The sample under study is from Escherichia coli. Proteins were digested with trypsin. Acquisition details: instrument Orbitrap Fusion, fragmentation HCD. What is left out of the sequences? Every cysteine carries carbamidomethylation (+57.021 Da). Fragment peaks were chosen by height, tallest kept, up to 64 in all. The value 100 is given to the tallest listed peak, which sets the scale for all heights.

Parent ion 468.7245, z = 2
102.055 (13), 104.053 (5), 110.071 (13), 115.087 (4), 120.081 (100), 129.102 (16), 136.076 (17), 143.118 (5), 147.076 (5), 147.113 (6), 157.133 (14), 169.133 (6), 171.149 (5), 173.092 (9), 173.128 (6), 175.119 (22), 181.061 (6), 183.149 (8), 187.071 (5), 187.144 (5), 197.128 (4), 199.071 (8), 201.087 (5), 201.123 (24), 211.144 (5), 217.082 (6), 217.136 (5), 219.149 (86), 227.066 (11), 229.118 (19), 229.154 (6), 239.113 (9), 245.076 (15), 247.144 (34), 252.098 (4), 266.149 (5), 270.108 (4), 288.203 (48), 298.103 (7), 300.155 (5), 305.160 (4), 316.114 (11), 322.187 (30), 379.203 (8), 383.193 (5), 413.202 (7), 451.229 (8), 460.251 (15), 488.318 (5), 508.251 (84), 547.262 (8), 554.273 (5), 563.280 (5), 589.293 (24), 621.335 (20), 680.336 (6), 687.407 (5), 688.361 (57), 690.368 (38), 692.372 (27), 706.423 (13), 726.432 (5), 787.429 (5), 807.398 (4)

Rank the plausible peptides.
1) EDALGEFR, confident, 99%

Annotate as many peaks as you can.
102.055 is a1, 120.081 is imm F, 175.119 is y1, 217.082 is a2, 227.066 is b2-H2O, 245.076 is b2, 298.103 is b3-H2O, 300.155 is internal-DAL, 305.160 is y2-NH3, 316.114 is b3, 322.187 is y2, 451.229 is y3, 508.251 is y4, 621.335 is y5, 692.372 is y6, 807.398 is y7